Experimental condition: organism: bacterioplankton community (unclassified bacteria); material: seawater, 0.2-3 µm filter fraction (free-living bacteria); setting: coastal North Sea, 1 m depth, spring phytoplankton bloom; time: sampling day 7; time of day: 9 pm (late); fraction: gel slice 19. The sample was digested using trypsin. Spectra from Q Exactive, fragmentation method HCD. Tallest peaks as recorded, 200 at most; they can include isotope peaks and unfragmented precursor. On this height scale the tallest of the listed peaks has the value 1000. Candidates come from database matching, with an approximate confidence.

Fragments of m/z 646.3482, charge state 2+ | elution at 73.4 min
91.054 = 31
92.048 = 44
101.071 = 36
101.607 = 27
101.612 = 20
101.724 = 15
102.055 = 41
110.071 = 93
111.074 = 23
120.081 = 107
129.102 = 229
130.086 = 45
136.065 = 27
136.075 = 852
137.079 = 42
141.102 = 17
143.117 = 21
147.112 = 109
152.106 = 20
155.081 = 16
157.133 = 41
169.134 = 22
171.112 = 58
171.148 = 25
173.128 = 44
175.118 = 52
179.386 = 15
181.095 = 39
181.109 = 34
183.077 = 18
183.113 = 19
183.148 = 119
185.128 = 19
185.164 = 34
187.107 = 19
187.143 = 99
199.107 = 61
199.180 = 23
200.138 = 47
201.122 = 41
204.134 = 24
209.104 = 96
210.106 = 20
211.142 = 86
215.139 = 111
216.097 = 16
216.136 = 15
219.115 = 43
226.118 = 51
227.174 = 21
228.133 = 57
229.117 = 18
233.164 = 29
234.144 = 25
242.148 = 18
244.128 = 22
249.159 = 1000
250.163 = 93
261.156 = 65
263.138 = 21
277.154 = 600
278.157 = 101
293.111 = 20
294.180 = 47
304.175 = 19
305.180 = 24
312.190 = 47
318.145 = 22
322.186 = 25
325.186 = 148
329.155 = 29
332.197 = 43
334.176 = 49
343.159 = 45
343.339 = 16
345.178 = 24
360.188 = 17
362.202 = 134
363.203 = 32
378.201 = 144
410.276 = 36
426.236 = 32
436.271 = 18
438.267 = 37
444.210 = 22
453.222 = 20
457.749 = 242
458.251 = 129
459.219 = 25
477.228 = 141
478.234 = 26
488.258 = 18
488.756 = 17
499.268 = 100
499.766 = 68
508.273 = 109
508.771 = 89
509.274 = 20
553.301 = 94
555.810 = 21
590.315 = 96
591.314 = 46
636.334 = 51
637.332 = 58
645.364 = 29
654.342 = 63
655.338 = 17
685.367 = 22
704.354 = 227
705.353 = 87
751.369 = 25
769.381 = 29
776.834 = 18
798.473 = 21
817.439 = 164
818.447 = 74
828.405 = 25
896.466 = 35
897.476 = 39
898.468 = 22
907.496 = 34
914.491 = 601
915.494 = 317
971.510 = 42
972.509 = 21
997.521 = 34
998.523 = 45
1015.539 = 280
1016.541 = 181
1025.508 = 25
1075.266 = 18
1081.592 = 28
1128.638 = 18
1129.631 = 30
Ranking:
1) YLTPLNIDTNK: 0.99
Molecular formula: C58H94N14O19
Explained intensity: 77%
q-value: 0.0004
Measured neutral mass: 1290.682 Da
Fragment ions: 249.159 a2 | 136.075 immonium Y | 914.491 y8 | 277.154 b2 | 915.494 y8 iso1 | 1015.539 y9 | 457.749 y8 2+ | 129.102 y1-H2O | 704.354 y6 | 1016.541 y9 iso1 | 817.439 y7 | 325.186 internal PLN | 378.201 b3 | 477.228 y4 | 362.202 y3 | 458.251 y8 2+ iso1 | 183.148 internal PL-CO | 215.139 internal LT | 147.112 y1 | 508.273 y9 2+ | 278.157 b2 iso1 | 499.268 y9-H2O 2+ | 187.143 internal LT-CO | 590.315 y5 | 250.163 a2 iso1 | 508.771 y9 2+ iso1 | 705.353 y6 iso1 | 211.142 internal PL | 818.447 y7 iso1 | 499.766 y9-H2O 2+ iso1 | 261.156 y2 | 654.342 internal PLNIDT | 199.107 internal TP | 171.112 internal TP-CO | 228.133 internal LN | 294.180 internal LTP-H2O | 200.138 internal LN-CO | 312.190 internal LTP | 591.314 y5 iso1 | 130.086 y1-NH3 | 343.159 internal NID | 137.079 immonium Y iso1 | 201.122 internal ID-CO | 181.095 internal TP-H2O | 438.267 internal PLNI | 997.521 y9-H2O | 363.203 y3 iso1 | 426.236 internal TPLN | 478.234 y4 iso1 | 459.219 y4-H2O | 345.178 y3-NH3 | 244.128 y2-NH3 | 444.210 internal NIDT | 555.810 y10-H2O 2+ | 509.274 y9 2+ iso2 | 229.117 internal ID | 360.188 b3-H2O | 216.097 internal TN